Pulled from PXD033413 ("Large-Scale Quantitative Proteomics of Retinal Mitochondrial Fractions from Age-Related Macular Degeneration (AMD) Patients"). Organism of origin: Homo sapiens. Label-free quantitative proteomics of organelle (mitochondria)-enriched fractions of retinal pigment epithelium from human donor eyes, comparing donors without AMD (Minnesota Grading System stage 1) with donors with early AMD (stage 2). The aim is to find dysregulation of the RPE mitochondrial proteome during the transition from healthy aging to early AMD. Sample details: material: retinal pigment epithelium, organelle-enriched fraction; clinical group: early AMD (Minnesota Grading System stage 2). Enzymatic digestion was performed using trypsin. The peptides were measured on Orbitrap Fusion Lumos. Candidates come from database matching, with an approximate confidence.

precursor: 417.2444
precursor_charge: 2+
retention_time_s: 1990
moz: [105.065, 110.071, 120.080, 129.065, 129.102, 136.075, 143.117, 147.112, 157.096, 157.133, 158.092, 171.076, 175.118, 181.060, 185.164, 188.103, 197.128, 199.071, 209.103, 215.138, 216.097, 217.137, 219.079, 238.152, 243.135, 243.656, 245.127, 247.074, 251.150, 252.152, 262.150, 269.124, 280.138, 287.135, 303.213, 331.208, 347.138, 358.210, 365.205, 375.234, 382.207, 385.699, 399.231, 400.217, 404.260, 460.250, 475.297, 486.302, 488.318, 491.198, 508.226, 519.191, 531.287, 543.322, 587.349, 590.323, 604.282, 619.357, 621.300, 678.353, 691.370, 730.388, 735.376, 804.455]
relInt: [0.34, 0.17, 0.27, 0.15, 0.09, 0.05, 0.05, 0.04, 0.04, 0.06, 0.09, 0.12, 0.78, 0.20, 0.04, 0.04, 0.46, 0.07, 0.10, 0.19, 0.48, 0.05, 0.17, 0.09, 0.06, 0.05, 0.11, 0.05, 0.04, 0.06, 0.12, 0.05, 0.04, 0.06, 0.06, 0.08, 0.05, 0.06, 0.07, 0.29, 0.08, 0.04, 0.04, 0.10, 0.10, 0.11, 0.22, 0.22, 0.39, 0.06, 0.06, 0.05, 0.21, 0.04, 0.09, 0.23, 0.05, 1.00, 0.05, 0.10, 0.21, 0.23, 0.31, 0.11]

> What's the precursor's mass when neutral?
832.474 Da, found by subtracting 1.00728 from the m/z and multiplying the difference by 2.

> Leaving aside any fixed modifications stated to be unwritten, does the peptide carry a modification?
No reportable modification.

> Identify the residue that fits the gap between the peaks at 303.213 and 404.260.
Between the peaks lies a gap of 101.047, matching threonine (T), for which the residue mass is 101.048.

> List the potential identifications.
TLSQTKR
Certainty: 0.90

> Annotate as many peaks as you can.
| m/z | ion |
|---|---|
| 175.118 | y1+ |
| 303.213 | y2+ |
| 404.260 | y3+ |
| 215.138 | b2+ |
| 158.092 | y1-NH3+ |
| 358.210 | y6-NH3++ |
| 197.128 | b2-H2O+ |
Looks chimeric with: SQMLLSR (2+), giving b2+ 216.097, y2+ 262.150, b3+ 347.138, y3+ 375.234, y4+ 488.318, y5+ 619.357